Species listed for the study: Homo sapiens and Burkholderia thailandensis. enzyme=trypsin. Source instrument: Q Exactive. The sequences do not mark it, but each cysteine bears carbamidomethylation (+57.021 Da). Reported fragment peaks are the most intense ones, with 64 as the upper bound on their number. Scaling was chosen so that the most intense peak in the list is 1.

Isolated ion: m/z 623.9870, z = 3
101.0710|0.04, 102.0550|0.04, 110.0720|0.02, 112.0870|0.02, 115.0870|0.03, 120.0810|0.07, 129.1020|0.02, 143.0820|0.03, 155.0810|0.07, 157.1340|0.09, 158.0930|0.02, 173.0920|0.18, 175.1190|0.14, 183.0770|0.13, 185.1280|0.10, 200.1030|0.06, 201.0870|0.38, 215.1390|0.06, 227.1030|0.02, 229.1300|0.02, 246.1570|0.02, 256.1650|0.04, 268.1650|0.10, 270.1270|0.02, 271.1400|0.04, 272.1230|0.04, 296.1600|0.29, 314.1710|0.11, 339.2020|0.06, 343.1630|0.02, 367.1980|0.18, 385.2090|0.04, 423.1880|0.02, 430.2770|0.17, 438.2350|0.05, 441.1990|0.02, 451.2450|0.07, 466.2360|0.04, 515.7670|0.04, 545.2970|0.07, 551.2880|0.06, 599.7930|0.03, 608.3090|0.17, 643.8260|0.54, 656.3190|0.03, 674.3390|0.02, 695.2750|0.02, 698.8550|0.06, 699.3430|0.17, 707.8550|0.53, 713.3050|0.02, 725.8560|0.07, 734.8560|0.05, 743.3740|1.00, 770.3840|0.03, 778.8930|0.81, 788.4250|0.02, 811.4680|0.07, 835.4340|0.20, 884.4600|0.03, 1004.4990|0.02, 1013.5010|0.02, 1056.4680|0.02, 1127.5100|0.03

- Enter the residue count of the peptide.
  Length: 18 residues.

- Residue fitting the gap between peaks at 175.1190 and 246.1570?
  A gap of 71.0380 fits alanine (A), residue mass 71.0371.

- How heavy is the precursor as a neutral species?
  With 1.00728 as the proton mass, (m/z − 1.00728) × 3 = 1868.939 Da.

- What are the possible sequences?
  EALAAQANAEAERDALAR
Chance of being right: 99%

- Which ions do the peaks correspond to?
    101.07 immonium Q
  102.06 a1
  112.09 immonium R-NH3
  115.09 int(AA-CO)
  143.08 int(AA)
  157.13 int(AL-CO)
  158.09 y1-NH3
  173.09 a2
  175.12 y1
  183.08 b2-H2O
  185.13 int(AL)
  200.10 int(AQ)
  201.09 b2
  229.13 y2-NH3
  246.16 y2
  256.17 int(ALA)
  271.14 int(AAQ)
  272.12 int(AEA)
  296.16 b3-H2O
  314.17 b3
  367.20 b4-H2O
  385.21 b4
  430.28 y4
  438.24 b5-H2O
  451.25 y8²⁺
  515.77 y9²⁺
  551.29 y10²⁺
  599.79 y11-NH3²⁺
  608.31 y11²⁺
  643.83 y12²⁺
  698.86 y13-H2O²⁺
  699.34 y13-NH3²⁺
  707.86 y13²⁺
  734.86 y14-NH3²⁺
  743.37 y14²⁺
  770.38 y15-NH3²⁺
  778.89 y15²⁺
  835.43 y16²⁺
  884.46 y8-NH3
  1013.50 y9-NH3